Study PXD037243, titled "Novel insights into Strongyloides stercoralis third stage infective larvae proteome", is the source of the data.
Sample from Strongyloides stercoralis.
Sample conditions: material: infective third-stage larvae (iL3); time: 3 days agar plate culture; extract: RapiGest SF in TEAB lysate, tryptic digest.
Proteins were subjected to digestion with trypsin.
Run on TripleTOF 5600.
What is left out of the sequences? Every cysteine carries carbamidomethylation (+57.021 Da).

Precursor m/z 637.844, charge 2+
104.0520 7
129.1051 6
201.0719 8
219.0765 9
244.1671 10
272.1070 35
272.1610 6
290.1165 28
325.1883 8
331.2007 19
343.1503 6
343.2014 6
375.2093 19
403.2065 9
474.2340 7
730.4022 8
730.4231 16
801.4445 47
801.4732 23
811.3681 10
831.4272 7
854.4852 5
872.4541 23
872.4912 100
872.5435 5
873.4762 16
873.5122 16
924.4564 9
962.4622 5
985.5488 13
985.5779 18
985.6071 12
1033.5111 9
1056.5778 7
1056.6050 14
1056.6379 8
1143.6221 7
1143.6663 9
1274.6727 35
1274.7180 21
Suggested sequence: MSAIAANTALSPK
P(correct): 99%
Mods: none | Elemental formula: C54H95N15O18S | Explained intensity: 60% | Cleavages seen: 8 of 12 | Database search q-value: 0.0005 | Protein: DUF148 domain-containing protein (A0A0K0EH71)
Labelled peaks: {"y9": 872.4912, "y8": 801.4445, "b3-H2O": 272.1070, "prec": 1274.6727, "b3": 290.1165, "y3": 331.2007, "y10": 985.5779, "y11": 1056.6050, "y2": 244.1671, "b4": 403.2065, "b2": 219.0765, "y7": 730.4022, "b2-H2O": 201.0719, "y12": 1143.6221, "M immonium": 104.0520, "b5": 474.2340, "internal SAI": 272.1610, "y9-H2O": 854.4852}